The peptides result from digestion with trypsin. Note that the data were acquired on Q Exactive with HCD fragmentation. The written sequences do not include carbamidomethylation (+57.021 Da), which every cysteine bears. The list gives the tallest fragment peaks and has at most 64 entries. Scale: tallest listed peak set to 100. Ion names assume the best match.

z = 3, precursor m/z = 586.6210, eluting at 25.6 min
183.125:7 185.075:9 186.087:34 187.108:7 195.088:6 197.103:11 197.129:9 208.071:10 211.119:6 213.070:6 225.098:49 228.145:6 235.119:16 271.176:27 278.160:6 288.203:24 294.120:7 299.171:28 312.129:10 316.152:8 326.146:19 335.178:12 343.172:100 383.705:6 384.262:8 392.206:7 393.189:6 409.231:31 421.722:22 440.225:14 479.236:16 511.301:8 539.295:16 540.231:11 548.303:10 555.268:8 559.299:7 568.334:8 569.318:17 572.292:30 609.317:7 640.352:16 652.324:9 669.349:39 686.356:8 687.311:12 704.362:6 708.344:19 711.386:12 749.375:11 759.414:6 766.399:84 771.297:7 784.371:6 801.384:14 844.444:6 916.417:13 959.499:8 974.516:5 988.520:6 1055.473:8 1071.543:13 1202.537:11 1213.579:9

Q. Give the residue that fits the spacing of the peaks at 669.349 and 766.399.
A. The difference is 97.050, which corresponds to proline (P), residue mass 97.053.

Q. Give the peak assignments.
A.
| m/z | ion |
|---|---|
| 197.10 | a2 |
| 225.10 | b2 |
| 294.12 | b3-H2O |
| 312.13 | b3 |
| 316.15 | int SVE |
| 335.18 | y5^2 |
| 383.71 | y6^2 |
| 393.19 | b4-H2O |
| 479.24 | y8-NH3^2 |
| 540.23 | b5 |
| 555.27 | y4-NH3 |
| 572.29 | y4 |
| 652.32 | y5-NH3 |
| 669.35 | y5 |
| 687.31 | b6 |
| 749.38 | y6-NH3 |
| 766.40 | y6 |
| 784.37 | b7 |
| 1071.54 | y9 |

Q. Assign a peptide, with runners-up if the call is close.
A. SHSVEFPAHPPPHYR
Posterior probability: 99%
Alternative assignments: n/a
Probable co-eluting peptide: RADPVFDDNYRPHR (3+), giving b2 228.15, b3 343.17, y3 409.23, b4 440.23, b5 539.30, b7 801.38, b8 916.42